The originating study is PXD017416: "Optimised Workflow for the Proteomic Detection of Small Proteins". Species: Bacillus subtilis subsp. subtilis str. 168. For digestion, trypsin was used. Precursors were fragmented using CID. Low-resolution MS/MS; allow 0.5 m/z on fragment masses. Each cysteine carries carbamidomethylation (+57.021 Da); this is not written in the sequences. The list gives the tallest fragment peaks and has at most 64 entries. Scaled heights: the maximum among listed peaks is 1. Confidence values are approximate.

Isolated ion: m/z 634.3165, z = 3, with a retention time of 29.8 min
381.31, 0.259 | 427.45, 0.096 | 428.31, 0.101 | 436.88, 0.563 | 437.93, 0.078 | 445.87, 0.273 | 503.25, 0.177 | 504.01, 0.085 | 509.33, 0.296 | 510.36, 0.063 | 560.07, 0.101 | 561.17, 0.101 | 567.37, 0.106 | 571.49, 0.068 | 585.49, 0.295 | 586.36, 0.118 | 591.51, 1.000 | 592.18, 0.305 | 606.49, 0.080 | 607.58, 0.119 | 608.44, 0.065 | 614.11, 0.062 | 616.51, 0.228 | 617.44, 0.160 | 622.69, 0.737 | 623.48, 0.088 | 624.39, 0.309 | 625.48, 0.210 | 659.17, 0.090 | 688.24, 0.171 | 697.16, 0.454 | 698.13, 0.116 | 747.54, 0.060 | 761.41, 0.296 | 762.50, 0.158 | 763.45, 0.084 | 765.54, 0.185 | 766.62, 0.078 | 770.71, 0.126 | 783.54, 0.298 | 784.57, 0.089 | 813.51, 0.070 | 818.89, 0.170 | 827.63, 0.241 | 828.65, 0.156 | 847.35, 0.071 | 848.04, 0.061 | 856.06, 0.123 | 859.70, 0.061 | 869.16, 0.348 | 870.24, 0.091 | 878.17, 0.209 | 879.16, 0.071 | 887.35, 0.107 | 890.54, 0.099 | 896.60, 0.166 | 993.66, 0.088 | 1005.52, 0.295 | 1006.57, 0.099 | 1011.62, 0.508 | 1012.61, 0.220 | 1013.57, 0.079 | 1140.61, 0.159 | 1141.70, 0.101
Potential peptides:
1. EVRLSPTIDEHDFNTK, firm, 99%
PTMs: none
Calculated mass: 1899.9327 Da
Matched intensity: 60%
Backbone bonds with an ion: 11 of 15
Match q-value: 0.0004
Species: Bacillus subtilis
Measured neutral mass: 1899.928 Da
Fragment ions:
381.31, 0.259 y6^2 | 427.45, 0.096 unassigned | 428.31, 0.101 unassigned | 436.88, 0.563 unassigned | 437.93, 0.078 unassigned | 445.87, 0.273 y7^2 | 503.25, 0.177 y8^2 | 504.01, 0.085 unassigned | 509.33, 0.296 y4 | 510.36, 0.063 y4 isotope | 560.07, 0.101 y9^2 | 561.17, 0.101 unassigned | 567.37, 0.106 b5-H2O | 571.49, 0.068 unassigned | 585.49, 0.295 b5 | 586.36, 0.118 b5 isotope | 591.51, 1.000 y15^3 | 592.18, 0.305 unassigned | 606.49, 0.080 unassigned | 607.58, 0.119 unassigned | 608.44, 0.065 unassigned | 614.11, 0.062 unassigned | 616.51, 0.228 unassigned | 617.44, 0.160 unassigned | 622.69, 0.737 unassigned | 623.48, 0.088 unassigned | 624.39, 0.309 y5 | 625.48, 0.210 unassigned | 659.17, 0.090 y11^2 | 688.24, 0.171 unassigned | 697.16, 0.454 b12^2 | 698.13, 0.116 unassigned | 747.54, 0.060 unassigned | 761.41, 0.296 y6 | 762.50, 0.158 y6 isotope | 763.45, 0.084 unassigned | 765.54, 0.185 b7-H2O | 766.62, 0.078 b7-H2O isotope | 770.71, 0.126 b13^2 | 783.54, 0.298 b7 | 784.57, 0.089 b7 isotope | 813.51, 0.070 unassigned | 818.89, 0.170 unassigned | 827.63, 0.241 b14^2 | 828.65, 0.156 unassigned | 847.35, 0.071 unassigned | 848.04, 0.061 unassigned | 856.06, 0.123 unassigned | 859.70, 0.061 unassigned | 869.16, 0.348 b15-H2O^2 | 870.24, 0.091 unassigned | 878.17, 0.209 b15^2 | 879.16, 0.071 unassigned | 887.35, 0.107 unassigned | 890.54, 0.099 y7 | 896.60, 0.166 b8 | 993.66, 0.088 unassigned | 1005.52, 0.295 y8 | 1006.57, 0.099 y8 isotope | 1011.62, 0.508 b9 | 1012.61, 0.220 b9 isotope | 1013.57, 0.079 unassigned | 1140.61, 0.159 b10 | 1141.70, 0.101 b10 isotope